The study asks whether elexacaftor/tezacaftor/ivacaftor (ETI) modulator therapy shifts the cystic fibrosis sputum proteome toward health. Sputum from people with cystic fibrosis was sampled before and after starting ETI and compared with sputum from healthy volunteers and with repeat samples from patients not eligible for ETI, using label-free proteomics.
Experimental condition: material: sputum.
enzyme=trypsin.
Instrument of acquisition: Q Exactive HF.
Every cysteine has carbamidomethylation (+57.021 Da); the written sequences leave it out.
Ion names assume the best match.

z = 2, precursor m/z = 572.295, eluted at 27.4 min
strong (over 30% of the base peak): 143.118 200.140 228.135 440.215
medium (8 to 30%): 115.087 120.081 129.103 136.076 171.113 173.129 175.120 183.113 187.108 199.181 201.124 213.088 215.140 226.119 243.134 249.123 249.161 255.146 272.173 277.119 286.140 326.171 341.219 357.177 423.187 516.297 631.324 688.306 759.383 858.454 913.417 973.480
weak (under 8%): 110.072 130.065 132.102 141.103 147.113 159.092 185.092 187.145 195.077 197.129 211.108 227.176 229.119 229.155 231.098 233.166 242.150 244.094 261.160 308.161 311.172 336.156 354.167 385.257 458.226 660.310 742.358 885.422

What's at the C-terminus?
That is arginine (R).

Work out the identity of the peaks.
| m/z | ion |
|---|---|
| 175.120 | y1+ +R |
| 272.173 | y2+ +P |
| 385.257 | y3+ +L |
| 516.297 | y4+ +M |
| 631.324 | y5+ +D |
| 759.383 | y6+ +Q |
| 858.454 | y7+ +V |
| 973.480 | y8+ +D |
| 171.113 | b2+ +GL |
| 286.140 | b3+ +D |
| 255.146 | y2-NH3+ |
| 742.358 | y6-NH3+ |
| 143.118 | a2+ |

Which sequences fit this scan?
{"GLDVQDMLPR": "99%"}

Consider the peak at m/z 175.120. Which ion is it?
The ion y1+ gives the peak at m/z 175.120; it corresponds to the last residue (R), charge 1+.